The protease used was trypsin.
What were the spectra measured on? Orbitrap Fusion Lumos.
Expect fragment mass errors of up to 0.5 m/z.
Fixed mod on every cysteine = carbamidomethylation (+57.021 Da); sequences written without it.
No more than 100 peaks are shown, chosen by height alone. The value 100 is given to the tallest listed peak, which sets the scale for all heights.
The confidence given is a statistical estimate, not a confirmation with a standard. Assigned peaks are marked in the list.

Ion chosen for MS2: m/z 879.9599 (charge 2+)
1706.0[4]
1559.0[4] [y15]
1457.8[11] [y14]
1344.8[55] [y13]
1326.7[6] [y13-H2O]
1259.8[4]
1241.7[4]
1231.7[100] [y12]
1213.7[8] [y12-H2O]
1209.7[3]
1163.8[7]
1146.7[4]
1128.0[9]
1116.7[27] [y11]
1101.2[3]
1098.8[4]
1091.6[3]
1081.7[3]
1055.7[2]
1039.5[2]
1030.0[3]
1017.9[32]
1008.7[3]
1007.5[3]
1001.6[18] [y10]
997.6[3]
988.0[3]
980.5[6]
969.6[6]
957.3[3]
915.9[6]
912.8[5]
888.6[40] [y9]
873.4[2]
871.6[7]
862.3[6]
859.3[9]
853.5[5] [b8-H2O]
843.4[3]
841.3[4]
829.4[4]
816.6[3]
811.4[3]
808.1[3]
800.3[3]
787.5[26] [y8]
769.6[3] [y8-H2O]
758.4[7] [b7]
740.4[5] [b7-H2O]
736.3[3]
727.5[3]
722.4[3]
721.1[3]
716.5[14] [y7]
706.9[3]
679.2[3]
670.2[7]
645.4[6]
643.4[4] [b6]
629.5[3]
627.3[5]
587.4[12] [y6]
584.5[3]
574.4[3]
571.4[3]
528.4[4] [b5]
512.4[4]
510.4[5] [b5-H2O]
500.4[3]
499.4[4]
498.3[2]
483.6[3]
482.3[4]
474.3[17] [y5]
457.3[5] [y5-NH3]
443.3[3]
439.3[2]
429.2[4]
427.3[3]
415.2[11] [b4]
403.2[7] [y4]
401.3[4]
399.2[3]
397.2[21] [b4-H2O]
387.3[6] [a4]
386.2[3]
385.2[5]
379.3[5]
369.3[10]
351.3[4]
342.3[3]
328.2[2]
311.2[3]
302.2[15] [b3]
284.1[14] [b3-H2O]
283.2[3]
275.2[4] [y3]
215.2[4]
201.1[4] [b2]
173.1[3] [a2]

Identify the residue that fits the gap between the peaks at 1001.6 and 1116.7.
Taking the difference yields 115.1, in agreement with aspartate (D), residue mass 115.0.

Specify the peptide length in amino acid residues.
Number of residues: 17.

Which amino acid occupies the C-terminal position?
That is lysine (K).

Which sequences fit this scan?
- EATLIDDLTAEIAQGAK, 0.99

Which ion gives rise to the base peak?
Peak m/z 1231.7 -> y12: the last 12 residues (DDLTAEIAQGAK), charge 1+.

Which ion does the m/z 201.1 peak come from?
m/z: 201.1 | Ion: b2 | Description: the first 2 residues (EA), charge 1+

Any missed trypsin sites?
No.

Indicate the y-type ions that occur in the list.
y3, y4, y5, y6, y7, y8, y9, y10, y11, y12, y13, y14 and y15.